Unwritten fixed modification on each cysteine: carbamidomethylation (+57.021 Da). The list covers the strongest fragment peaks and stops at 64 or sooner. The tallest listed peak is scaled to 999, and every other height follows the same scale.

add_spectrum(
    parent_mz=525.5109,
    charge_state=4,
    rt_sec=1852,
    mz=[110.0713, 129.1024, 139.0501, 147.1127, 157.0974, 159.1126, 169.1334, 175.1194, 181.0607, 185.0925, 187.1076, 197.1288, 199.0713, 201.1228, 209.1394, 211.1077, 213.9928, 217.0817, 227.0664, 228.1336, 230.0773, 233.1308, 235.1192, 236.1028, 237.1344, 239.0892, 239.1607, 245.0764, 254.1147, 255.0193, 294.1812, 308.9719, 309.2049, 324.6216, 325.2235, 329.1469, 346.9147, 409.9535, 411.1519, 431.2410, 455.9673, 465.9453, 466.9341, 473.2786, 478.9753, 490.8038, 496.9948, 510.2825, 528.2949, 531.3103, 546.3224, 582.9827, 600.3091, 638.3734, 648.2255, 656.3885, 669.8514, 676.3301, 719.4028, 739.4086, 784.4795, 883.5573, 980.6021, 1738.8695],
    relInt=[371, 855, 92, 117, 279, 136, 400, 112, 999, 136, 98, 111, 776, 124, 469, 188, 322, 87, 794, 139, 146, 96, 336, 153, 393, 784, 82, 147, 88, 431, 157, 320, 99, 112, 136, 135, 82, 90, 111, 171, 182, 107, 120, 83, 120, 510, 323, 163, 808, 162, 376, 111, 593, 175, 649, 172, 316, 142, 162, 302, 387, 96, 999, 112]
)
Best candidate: EDPSSM(ox)NDVQPVKKPHFK
How sure: 99%
Alternative assignments: nothing close
Modifications: oxidation on M6; Mass error: -0.4 ppm; Matched intensity: 41%; Backbone bonds with an ion: 9 of 17; Taxon: Homo sapiens; Observed mass: 2098.014 Da
Labelled peaks:
110.0713: imm H
129.1024: y1-H2O
147.1127: y1
217.0817: a2
227.0664: b2-H2O
245.0764: b2
294.1812: y2
325.2235: int(PVK)
329.1469: int(NDV)
411.1519: b4-H2O
431.2410: y3
490.8038: y8++
510.2825: y4-H2O
528.2949: y4
546.3224: y9-NH3++
648.2255: int(PSSM(ox)ND)
656.3885: y5
784.4795: y6
883.5573: y7
980.6021: y8

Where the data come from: Taxonomy: Homo sapiens. The proteins were cleaved with trypsin. Fragmentation technique: HCD.